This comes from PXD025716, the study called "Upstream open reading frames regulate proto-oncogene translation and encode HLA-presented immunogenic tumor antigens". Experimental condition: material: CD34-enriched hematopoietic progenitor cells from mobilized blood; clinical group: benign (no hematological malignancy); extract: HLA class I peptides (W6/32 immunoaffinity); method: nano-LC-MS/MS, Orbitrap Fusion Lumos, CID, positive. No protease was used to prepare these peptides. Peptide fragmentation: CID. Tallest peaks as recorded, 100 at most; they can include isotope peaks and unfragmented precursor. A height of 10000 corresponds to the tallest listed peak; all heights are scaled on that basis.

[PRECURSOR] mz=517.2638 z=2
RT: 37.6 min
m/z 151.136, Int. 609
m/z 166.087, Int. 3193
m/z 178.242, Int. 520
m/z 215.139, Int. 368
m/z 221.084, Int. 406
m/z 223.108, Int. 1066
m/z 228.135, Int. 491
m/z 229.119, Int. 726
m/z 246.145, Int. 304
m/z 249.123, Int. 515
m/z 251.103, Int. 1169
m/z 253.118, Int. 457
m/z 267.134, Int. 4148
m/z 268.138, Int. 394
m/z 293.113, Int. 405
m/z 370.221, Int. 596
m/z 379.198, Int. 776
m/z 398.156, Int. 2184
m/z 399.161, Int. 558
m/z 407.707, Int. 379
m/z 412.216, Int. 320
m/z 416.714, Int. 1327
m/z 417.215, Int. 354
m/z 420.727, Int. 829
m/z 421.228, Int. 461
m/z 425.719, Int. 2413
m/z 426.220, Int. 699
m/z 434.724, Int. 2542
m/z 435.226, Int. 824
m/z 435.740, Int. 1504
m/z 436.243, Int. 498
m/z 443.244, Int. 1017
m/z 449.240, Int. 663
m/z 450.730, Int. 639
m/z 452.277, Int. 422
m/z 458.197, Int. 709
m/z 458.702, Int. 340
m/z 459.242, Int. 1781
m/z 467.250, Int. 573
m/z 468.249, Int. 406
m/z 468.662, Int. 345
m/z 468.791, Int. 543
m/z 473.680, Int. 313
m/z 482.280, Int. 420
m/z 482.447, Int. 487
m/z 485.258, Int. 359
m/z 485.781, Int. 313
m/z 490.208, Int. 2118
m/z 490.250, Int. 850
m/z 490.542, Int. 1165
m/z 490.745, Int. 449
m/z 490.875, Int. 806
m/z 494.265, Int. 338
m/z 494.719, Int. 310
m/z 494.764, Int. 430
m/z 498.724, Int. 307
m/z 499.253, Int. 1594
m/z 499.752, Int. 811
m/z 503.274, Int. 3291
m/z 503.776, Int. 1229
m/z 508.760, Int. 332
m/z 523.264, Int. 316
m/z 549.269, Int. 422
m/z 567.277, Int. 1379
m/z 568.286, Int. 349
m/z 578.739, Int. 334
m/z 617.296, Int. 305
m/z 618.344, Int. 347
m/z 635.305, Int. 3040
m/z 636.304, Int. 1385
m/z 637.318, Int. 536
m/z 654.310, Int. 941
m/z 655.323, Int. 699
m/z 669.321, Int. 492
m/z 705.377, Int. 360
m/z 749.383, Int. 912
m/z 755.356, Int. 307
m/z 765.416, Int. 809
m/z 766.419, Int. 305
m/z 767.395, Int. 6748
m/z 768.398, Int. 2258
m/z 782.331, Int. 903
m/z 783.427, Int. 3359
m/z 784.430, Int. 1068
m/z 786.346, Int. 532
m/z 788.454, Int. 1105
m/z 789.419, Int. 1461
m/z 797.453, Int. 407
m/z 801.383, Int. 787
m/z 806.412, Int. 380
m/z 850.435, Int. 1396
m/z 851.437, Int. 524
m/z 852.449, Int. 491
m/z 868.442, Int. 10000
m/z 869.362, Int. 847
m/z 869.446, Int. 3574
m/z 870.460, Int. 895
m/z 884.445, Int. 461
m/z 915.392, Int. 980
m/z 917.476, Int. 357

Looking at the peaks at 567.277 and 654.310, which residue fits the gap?
gap=87.033; residue=serine (S); residue mass=87.032

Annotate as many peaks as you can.
y1+: 166.087
y2+: 267.134
y4+: 467.250
y7+: 783.427
b2+: 251.103
b3+: 379.198
b5+: 567.277
b6+: 654.310
b7+: 767.395
b8+: 868.442
b8++: 434.724
y2-H2O+: 249.123
y4-H2O+: 449.240
y6-H2O+: 637.318
y7-H2O+: 765.416
b5-H2O+: 549.269
b7-H2O+: 749.383
b8-H2O+: 850.435
b8-H2O++: 425.719
a2+: 223.108
internal-LT: 215.139
y2+ M+1: 268.138
b8-H2O++ M+1: 426.220
b8++ M+1: 435.226
b5+ M+1: 568.286
y7-H2O+ M+1: 766.419
b7+ M+1: 768.398
y7+ M+1: 784.430
b8-H2O+ M+1: 851.437
b8+ M+1: 869.446

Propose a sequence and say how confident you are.
YSKSTSLTF - 0.99

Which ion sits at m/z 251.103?
The peak at m/z 251.103 is assigned to b2+, which represents the first 2 residues (YS), charge 1+.

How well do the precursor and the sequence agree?
Against the calculated m/z of 517.2637, the error is +0.3 ppm.

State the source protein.
Sentrin-specific protease 3 (SENP3, Q9H4L4), residues 138 to 146.

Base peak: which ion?
The peak at m/z 868.442 is b8+: the first 8 residues (YSKSTSLT), charge 1+.